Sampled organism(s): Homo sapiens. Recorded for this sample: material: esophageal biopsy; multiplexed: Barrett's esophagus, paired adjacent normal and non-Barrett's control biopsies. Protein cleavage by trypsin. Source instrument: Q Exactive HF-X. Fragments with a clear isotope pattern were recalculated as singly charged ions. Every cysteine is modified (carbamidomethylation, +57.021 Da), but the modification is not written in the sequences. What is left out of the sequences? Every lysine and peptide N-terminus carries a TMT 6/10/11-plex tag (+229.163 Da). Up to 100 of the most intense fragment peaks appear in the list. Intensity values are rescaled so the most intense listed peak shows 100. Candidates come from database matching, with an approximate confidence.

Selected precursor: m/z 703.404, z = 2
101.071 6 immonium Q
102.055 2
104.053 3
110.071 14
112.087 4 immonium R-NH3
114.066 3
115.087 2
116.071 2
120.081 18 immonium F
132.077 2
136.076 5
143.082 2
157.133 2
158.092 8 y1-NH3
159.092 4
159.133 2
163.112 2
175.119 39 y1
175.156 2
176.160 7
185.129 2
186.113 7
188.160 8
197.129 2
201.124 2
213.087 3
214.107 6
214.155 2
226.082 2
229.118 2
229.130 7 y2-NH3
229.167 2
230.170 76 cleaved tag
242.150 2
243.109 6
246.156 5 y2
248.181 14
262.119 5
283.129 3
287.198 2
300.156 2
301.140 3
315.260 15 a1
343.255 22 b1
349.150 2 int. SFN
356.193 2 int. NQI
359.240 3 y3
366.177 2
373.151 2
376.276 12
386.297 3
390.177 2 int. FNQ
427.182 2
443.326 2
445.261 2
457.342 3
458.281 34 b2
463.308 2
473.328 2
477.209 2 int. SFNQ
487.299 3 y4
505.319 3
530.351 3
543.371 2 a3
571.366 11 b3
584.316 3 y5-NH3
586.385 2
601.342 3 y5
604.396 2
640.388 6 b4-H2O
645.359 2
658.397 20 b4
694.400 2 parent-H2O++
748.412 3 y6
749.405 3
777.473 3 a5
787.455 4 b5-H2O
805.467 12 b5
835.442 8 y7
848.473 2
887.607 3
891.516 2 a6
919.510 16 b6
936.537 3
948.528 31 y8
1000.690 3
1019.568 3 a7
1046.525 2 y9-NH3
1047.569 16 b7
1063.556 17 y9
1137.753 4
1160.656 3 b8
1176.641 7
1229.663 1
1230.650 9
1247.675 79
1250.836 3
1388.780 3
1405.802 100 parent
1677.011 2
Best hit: LDLSFNQIAR, very high, 99%
Modified residues: only the fixed ones
Elemental formula: C60[13C]4H105N16[15N]O18
Share of listed intensity explained: 64%
Bonds covered: 9 of 9
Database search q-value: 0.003
Precursor neutral mass: 1404.793 Da
Peptide ends: one end was not made by the enzyme
Order not fixed by the main ion series: none